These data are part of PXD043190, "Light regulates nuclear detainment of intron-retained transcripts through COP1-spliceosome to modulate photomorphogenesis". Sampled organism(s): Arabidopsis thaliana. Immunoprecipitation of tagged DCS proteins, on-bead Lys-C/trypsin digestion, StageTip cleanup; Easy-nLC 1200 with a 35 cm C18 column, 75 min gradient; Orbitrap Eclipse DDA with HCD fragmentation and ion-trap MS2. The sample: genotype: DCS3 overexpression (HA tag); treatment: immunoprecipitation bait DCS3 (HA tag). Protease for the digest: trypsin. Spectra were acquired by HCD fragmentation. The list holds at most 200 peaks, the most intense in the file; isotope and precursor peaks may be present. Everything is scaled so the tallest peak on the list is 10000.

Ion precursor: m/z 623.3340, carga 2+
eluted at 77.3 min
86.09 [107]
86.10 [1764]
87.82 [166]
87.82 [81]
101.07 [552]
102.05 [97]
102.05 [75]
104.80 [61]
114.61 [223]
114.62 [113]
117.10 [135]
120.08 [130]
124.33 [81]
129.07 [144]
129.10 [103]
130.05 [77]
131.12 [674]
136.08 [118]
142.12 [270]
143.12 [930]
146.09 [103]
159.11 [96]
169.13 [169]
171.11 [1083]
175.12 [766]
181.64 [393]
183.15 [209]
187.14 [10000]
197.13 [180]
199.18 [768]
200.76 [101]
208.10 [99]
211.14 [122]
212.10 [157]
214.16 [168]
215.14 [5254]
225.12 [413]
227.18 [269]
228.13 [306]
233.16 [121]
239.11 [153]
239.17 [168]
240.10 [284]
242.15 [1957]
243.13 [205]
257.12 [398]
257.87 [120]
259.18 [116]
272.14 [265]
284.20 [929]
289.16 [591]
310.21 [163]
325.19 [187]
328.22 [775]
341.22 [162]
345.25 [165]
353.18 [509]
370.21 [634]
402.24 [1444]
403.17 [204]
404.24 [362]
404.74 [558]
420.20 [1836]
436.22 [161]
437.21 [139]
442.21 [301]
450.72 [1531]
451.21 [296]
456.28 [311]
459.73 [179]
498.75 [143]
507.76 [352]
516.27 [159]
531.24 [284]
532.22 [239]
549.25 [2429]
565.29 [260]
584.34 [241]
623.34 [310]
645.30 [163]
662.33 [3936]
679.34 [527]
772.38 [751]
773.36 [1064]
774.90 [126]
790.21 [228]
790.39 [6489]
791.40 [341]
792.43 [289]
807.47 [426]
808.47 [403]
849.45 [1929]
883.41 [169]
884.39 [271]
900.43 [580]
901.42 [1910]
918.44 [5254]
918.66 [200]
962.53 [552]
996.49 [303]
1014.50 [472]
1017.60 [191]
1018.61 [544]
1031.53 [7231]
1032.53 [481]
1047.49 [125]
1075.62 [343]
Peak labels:
175.12,y1+
289.16,y2+
420.20,y3+
549.25,y4+
662.33,y5+
790.39,y6+
918.44,y7+
459.73,y7++
1031.53,y8+
516.27,y8++
215.14,b2+
328.22,b3+
456.28,b4+
584.34,b5+
272.14,y2-NH3+
403.17,y3-NH3+
531.24,y4-H2O+
532.22,y4-NH3+
645.30,y5-NH3+
772.38,y6-H2O+
773.36,y6-NH3+
900.43,y7-H2O+
901.42,y7-NH3+
450.72,y7-H2O++
451.21,y7-NH3++
1014.50,y8-NH3+
507.76,y8-NH3++
197.13,b2-H2O+
310.21,b3-H2O+
187.14,a2+
623.34,parent++
199.18,int(IL-CO)
214.16,int(LQ-CO)
225.12,int(LE-H2O)
227.18,int(IL)
242.15,int(LQ)
243.13,int(LE)
257.12,int(QQ)
370.21,int(LQQ)
86.10,imm L/I
101.07,imm Q
102.05,imm E
791.40,y6+ M+1
1032.53,y8+ M+1
Call: TILQQLEMNR - 0.99
PTMs: none; Chemical formula: C52H92N16O17S; Calculated mass: 1244.6547 Da; Mass error: -1.0 ppm; Explained intensity: 76%; Bond coverage: 8 of 9; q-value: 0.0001; Observed mass: 1244.653 Da; Specificity: one end was not made by the enzyme; Order not shown by the fragments: T1-I2